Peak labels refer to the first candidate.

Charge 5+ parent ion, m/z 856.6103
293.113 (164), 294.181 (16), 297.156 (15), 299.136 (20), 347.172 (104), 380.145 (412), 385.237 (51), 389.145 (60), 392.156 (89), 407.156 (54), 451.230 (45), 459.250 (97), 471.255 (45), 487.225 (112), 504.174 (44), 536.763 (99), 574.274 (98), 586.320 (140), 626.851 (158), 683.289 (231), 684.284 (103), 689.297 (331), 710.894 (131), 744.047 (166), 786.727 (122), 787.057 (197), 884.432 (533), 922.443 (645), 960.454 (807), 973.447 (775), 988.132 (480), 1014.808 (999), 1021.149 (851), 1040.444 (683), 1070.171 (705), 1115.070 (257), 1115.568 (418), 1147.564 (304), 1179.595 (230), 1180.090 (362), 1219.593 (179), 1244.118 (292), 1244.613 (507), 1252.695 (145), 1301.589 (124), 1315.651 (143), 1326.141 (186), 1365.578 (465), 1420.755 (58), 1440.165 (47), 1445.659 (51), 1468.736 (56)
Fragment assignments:
- y(3) +HFR, 459.25
- y(4) +D, 574.27
- y(5) +D, 689.30
- y(8) +GNI, 973.45
- y(8)²⁺, 487.23
- y(9)²⁺ +V, 536.76
- y(10) +F, 1219.59
- b(9), 1040.44
- b(24)²⁺, 1445.66
- b(4)-H2O, 471.26
Call: RFQGEYGSDPEERPPNLKRPEDYEAVFVGNIDDHFR
Confidence: 0.60
Competing matches: something unlisted (confidence 0.40)

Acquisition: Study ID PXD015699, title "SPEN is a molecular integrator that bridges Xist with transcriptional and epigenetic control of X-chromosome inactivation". This one is from Mus musculus. Sample conditions: material: nuclear extract; extract: GFP-trap immunoprecipitate. Proteins were digested with trypsin. Which instrument and fragmentation? Q Exactive HF-X and HCD.